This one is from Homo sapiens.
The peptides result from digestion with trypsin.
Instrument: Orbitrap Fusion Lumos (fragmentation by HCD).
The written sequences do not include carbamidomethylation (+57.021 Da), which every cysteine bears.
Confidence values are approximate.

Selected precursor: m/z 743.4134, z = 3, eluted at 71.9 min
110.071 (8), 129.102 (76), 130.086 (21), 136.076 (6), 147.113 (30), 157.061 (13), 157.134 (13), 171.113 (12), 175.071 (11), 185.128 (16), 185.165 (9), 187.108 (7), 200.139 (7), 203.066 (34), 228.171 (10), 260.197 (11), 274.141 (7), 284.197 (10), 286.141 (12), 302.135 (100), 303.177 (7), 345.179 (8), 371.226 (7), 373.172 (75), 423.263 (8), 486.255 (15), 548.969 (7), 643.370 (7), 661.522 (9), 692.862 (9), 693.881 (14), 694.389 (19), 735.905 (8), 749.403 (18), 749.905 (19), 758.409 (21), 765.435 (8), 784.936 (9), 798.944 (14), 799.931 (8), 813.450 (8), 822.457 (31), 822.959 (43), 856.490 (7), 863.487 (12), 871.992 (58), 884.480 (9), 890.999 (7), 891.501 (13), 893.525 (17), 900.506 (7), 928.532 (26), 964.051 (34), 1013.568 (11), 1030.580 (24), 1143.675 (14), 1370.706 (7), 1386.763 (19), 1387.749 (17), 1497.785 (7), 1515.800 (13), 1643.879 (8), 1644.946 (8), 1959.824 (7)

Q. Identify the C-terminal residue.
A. That is lysine (K).

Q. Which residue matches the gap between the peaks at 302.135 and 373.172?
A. Taking the difference yields 71.037, in agreement with alanine (A), residue mass 71.037.

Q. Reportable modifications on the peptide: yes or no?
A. No reportable modification.

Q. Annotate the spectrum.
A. 110.071 is Imm-H, 129.102 is y1-H2O, 130.086 is y1-NH3, 136.076 is Imm-Y, 147.113 is y1, 157.134 is int(AI-CO), 171.113 is int(VA), 175.071 is a2, 185.128 is int(AI), 203.066 is b2, 228.171 is int(VK), 260.197 is y2, 274.141 is a3, 284.197 is int(VAI), 286.141 is int(DVA), 302.135 is b3, 345.179 is a4, 373.172 is b4, 423.263 is y3, 486.255 is b5, 693.881 is y11++, 749.403 is y12-H2O++, 749.905 is y12-NH3++, 758.409 is y12++, 765.435 is y6, 813.450 is y13-H2O++, 822.457 is y13++, 822.959 is y13++ iso1, 863.487 is y14-NH3++, 871.992 is y14++, 893.525 is y7, 928.532 is y15++, 964.051 is y16++, 1030.580 is y8, 1143.675 is y9, 1386.763 is y11, 1497.785 is y12-H2O, 1515.800 is y12

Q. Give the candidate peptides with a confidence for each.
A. SDVAIVKEGWLHKRGEYIK, probability 99%

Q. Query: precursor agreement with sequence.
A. With a calculated m/z of 743.4111, the error comes to +3.2 ppm.